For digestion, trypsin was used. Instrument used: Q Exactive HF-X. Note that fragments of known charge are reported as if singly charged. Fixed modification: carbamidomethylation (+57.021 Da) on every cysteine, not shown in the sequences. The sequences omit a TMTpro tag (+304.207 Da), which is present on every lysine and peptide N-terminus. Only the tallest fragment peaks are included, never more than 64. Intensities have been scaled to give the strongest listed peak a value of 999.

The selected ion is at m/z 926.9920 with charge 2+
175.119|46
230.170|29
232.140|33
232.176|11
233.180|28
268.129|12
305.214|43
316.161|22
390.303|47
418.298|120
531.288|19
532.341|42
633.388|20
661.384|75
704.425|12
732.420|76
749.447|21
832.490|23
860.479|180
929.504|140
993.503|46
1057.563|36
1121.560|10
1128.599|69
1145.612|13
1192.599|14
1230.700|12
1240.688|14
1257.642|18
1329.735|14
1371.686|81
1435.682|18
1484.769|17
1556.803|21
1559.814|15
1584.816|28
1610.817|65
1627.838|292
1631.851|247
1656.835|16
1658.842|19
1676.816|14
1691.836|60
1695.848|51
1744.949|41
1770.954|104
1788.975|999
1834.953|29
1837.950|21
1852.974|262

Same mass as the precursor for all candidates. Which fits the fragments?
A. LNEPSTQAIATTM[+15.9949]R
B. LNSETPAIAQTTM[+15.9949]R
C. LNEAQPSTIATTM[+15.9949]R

C, that is, LNEAQPSTIATTM[+15.9949]R.

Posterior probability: 99%
Marked peaks:
- 175.119: y1
- 305.214: whole tag
- 390.303: a1
- 418.298: b1
- 531.288: y5-CH4SO
- 532.341: b2
- 633.388: a3
- 661.384: b3
- 704.425: a4
- 732.420: b4
- 860.479: b5
- 929.504: y9-CH4SO
- 993.503: y9
- 1057.563: y10-CH4SO
- 1121.560: y10
- 1128.599: y11-CH4SO
- 1145.612: b8
- 1192.599: y11
- 1240.688: b9-H2O
- 1257.642: y12-CH4SO
- 1329.735: b10
- 1371.686: y13-CH4SO
- 1435.682: y13
- 1852.974: p